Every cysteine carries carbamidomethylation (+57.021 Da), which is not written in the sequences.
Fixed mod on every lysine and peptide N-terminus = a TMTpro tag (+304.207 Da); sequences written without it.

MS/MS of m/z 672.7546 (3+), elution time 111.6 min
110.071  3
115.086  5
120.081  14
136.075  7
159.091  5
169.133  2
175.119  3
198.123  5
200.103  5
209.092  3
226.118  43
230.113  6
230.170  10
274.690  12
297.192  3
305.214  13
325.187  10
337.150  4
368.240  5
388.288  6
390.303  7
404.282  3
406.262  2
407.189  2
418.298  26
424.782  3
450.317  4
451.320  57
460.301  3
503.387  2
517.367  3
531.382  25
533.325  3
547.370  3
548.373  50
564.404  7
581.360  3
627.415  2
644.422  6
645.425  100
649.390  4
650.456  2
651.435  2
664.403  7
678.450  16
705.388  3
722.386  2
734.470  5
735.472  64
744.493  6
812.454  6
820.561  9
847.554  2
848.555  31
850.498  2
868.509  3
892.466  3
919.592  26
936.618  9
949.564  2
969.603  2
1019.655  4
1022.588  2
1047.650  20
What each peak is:
| m/z | ion |
|---|---|
| 451.32 | y(1) |
| 548.37 | y(2) |
| 274.69 | y(2)^2 |
| 645.43 | y(3) |
| 744.49 | y(4) |
| 969.60 | y(6) |
| 418.30 | b(1) |
| 531.38 | b(2) |
| 678.45 | b(3) |
| 735.47 | b(4) |
| 848.56 | b(5) |
| 919.59 | b(6) |
| 1047.65 | b(7) |
| 627.42 | y(3)-18 |
| 390.30 | a(1) |
| 503.39 | a(2) |
| 650.46 | a(3) |
| 820.56 | a(5) |
| 1019.66 | a(7) |
| 198.12 | internal QP-28 |
| 200.10 | internal AQ |
| 226.12 | internal QP |
| 325.19 | internal PQV |
| 120.08 | Imm-F |
| 305.21 | tag ion |
Call: LLFGIAQPQVPPK
Estimated probability: 99%
Modifications: only the fixed ones
Molecular formula: C84[13C]14H160N18[15N]4O22
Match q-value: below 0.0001
Species: Mus musculus
Measured neutral mass: 2015.242 Da
Order not fixed by the main ion series: P8-Q9

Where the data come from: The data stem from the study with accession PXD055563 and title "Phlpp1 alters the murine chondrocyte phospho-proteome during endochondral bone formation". Taxon: Mus musculus. Recorded for this sample: material: chondrocytes; extract: total protein (unenriched); fraction: 05. Proteolysis: trypsin. The mass spectrometer was Orbitrap Fusion Lumos.